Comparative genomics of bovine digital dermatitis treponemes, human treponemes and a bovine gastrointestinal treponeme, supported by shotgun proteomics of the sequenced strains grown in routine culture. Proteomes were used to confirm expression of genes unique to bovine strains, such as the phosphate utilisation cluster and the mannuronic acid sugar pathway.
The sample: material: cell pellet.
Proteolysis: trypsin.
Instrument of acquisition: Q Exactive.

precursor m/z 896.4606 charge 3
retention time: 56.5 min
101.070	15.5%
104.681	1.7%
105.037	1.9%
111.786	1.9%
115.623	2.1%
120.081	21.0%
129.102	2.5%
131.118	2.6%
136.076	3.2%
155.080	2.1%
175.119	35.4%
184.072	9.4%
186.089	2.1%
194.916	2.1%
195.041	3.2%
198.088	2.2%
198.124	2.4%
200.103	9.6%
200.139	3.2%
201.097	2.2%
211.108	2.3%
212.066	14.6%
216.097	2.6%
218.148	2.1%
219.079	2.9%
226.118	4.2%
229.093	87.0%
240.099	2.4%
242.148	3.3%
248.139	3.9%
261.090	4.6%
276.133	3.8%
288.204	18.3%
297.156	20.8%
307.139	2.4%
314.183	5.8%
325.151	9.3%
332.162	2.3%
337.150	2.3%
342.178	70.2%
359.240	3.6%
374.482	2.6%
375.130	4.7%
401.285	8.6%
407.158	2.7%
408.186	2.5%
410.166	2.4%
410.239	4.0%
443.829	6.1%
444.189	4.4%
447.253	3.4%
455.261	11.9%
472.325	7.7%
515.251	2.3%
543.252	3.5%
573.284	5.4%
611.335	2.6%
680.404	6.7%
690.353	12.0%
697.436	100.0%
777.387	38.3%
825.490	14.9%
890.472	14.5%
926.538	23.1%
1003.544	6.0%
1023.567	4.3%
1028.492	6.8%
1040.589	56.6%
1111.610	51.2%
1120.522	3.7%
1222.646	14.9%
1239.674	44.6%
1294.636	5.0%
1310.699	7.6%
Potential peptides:
* NNILQQSTM(+15.99)AM(+15.99)LAQANTQPQAILR	99%
Modified residues: oxidation on M9 and oxidation on M11
Chemical formula: C111H191N35O38S2
Monoisotopic mass: 2686.3531 Da
Neutral mass: 2686.360 Da
Assignments:
Q immonium: 101.07
y1: 175.12
int. AN: 186.09
int. QS-18: 198.09
int. QP-28: 198.12
int. AQ: 200.10
a2: 201.10
b2-17: 212.07
int. QS: 216.10
int. M(+15.99)A: 219.08
int. QP: 226.12
b2: 229.09
int. LQ: 242.15
y2: 288.20
int. PQA: 297.16
a3: 314.18
b3-17: 325.15
int. AM(+15.99)L: 332.16
b3: 342.18
y3: 401.29
int. STM(+15.99)A: 407.16
int. PQAI: 410.24
b4: 455.26
y4: 472.33
y11-18^2+: 611.34
y6-17: 680.40
y6: 697.44
y7: 825.49
parent-18^3+: 890.47
y8: 926.54
y9-17: 1023.57
b9-18: 1028.49
y9: 1040.59
y10: 1111.61
y11-17: 1222.65
y11: 1239.67
y12: 1310.70